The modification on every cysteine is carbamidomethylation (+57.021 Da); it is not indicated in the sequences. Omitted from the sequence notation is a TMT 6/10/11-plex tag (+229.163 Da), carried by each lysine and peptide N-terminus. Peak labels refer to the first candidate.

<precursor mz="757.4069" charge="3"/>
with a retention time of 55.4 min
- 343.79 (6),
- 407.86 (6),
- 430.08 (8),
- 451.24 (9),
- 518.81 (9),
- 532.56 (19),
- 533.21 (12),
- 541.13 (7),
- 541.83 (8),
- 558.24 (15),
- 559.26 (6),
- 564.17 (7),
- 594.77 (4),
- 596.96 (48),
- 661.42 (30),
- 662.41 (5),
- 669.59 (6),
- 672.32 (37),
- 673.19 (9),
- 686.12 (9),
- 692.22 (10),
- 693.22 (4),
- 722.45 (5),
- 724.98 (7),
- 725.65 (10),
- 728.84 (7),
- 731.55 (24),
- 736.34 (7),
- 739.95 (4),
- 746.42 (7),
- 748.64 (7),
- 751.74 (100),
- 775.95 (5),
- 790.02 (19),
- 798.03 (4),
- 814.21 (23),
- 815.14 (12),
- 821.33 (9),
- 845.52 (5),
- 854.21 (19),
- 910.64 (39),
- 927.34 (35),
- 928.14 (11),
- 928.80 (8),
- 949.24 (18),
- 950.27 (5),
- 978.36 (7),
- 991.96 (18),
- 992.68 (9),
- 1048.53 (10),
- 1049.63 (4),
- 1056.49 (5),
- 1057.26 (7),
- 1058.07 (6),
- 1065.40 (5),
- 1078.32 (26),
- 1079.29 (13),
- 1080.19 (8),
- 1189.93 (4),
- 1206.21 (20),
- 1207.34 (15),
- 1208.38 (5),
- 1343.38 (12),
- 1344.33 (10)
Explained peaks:
y4 564.17
y5 692.22
y6 821.33
y7 949.24
y8 1078.32
y10 1343.38
y10 2+ 672.32
y11 2+ 728.84
b2 430.08
b3 558.24
b4 686.12
b5 814.21
b6 927.34
b7 2+ 532.56
b8 2+ 596.96
b9 2+ 661.42
b10 2+ 725.65
b11 2+ 790.02
b12 2+ 854.21
b13 2+ 910.64
b14 2+ 991.96
b15 2+ 1048.53
y9-H2O 2+ 594.77
b3-NH3 541.13
b3 iso1 559.26
y5 iso1 693.22
b5 iso1 815.14
y7 iso1 950.27
y8 iso1 1079.29
y10 iso1 1344.33
Matches: {"SLQQQLHQEQEQLYLR": 0.99}
PTMs: only the fixed ones
Calculated mass: 2269.2018 Da
Cleavages seen: 14 of 15
Observed mass: 2269.199 Da

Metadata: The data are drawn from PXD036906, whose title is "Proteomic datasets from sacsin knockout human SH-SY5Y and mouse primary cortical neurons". Sample organism: Mus musculus. Protein cleavage by trypsin. Fragmentation: CID. Expect fragment mass errors of up to 0.5 m/z.